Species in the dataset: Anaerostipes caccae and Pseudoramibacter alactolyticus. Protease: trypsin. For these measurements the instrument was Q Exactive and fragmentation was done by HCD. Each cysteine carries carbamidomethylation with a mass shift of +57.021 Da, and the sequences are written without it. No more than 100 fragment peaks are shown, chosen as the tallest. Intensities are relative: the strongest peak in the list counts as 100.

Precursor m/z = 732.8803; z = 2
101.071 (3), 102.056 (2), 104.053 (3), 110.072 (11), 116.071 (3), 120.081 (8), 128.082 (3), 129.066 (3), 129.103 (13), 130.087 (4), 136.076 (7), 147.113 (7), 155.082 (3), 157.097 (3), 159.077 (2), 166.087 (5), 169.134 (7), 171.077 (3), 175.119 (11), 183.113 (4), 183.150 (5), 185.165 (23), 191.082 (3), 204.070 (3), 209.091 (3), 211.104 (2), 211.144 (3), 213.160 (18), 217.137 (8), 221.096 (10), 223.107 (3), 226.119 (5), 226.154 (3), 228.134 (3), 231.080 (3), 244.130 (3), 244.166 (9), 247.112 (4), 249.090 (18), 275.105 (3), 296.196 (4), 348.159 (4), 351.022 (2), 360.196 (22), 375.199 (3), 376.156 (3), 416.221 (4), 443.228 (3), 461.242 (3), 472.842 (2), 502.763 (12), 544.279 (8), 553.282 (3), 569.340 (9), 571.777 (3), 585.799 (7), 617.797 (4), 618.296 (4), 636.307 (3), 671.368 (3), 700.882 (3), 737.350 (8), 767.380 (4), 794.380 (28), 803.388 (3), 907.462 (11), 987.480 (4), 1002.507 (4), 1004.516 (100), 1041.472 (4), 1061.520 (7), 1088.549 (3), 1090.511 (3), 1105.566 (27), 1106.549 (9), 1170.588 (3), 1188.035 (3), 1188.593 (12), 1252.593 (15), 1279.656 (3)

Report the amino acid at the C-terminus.
R (arginine).

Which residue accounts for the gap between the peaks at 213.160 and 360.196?
Observed 147.036, residue mass 147.035, matched to methionine (M) with oxidation.

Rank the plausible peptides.
* IVM[Oxidation]TPIGTNFAER [very high, 99%]

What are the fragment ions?
y1 = 175.119; y3 = 375.199; y5 = 636.307; y6 = 737.350; y7 = 794.380; y8 = 907.462; y9 = 1004.516; y9^2 = 502.763; y10 = 1105.566; y10^2 = 553.282; y11 = 1252.593; b2 = 213.160; b3 = 360.196; b4 = 461.242; y5-H2O = 618.296; y9-NH3 = 987.480; y10-NH3 = 1088.549; y10-H2O^2 = 544.279; y11-CH4SO = 1188.593; y11-H2O^2 = 617.797; b3-CH4SO = 296.196; b4-H2O = 443.228; a2 = 185.165; parent-CH4SO^2 = 700.882; int(GT) = 159.077; int(PI-CO) = 183.150; int(PI) = 211.144; int(M[Oxidation]T-CO) = 221.096; int(M[Oxidation]T-H2O) = 231.080; int(VM[Oxidation]) = 247.112; int(M[Oxidation]T) = 249.090; int(VM[Oxidation]T) = 348.159; imm. E = 102.056; imm. M = 104.053; imm. F = 120.081